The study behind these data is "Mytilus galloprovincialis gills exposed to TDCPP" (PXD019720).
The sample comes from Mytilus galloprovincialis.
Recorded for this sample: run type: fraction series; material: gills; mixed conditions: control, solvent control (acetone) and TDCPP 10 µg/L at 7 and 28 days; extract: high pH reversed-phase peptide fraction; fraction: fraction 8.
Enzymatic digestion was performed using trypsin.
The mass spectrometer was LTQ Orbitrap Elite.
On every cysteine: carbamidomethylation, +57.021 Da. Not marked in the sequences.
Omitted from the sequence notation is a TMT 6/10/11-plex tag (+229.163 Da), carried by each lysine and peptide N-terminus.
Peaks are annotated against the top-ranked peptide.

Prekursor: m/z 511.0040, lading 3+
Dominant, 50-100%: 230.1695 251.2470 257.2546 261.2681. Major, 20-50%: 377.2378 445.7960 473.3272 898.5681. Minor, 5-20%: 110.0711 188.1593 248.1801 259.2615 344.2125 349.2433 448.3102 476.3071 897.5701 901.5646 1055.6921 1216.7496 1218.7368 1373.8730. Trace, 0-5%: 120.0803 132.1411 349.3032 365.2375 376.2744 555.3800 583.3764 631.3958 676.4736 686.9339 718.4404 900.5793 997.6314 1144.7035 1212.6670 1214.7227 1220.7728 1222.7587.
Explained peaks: 120.0803 -> imm F, 230.1695 -> tag ion, 349.2433 -> a(1), 376.2744 -> y(1), 377.2378 -> b(1), 448.3102 -> a(2), 473.3272 -> y(2), 476.3071 -> b(2), 1055.6921 -> y(5)
Peptide candidates:
1) FVPQKPK 95%
Modified residues: only the fixed ones
Theoretical neutral mass: 1529.9902 Da
Error: -0.0 ppm
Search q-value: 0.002
Protein match: Uncharacterized protein (MGAL_10B084488, A0A8B6G2Q0)
Protein's organism: Mytilus galloprovincialis
Measured neutral mass: 1529.990 Da
Order not shown by the fragments: P3-K5